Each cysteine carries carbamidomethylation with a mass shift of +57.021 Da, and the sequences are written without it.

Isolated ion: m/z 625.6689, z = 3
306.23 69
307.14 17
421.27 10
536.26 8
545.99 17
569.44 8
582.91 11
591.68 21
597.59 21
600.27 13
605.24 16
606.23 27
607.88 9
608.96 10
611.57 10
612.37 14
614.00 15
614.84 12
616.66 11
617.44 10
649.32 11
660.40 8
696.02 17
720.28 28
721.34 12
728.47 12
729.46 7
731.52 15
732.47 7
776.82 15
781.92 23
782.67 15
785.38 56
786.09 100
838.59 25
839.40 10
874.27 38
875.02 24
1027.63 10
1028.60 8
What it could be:
1) KALTAAGGDIEKAIDDMR: almost certain, 99%
Mods: none
Precursor error: +15.0 ppm
Matched intensity: 49%
Bonds covered: 13 of 17
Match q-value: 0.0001
Observed mass: 1873.985 Da
Assignments:
306.23 69 y2
307.14 17 n/a
421.27 10 y3
536.26 8 y4
545.99 17 y9^2
569.44 8 b12-H2O^2
582.91 11 n/a
591.68 21 n/a
597.59 21 n/a
600.27 13 n/a
605.24 16 n/a
606.23 27 n/a
607.88 9 n/a
608.96 10 n/a
611.57 10 n/a
612.37 14 n/a
614.00 15 b13^2
614.84 12 n/a
616.66 11 n/a
617.44 10 n/a
649.32 11 y5
660.40 8 y12^2
696.02 17 y13^2
720.28 28 y6
721.34 12 y6 13C
728.47 12 n/a
729.46 7 n/a
731.52 15 y14^2
732.47 7 n/a
776.82 15 n/a
781.92 23 y15^2
782.67 15 n/a
785.38 56 b9 or b16^2
786.09 100 n/a
838.59 25 y16^2
839.40 10 n/a
874.27 38 y17^2
875.02 24 n/a
1027.63 10 b11
1028.60 8 b11 13C

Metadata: Experimental condition: organism: Azotobacter chroococcum; strain: NCIMB 8003; material: cells. Proteolysis was carried out with trypsin. MS/MS on Orbitrap Fusion, fragmentation by CID. Expect fragment mass errors of up to 0.5 m/z.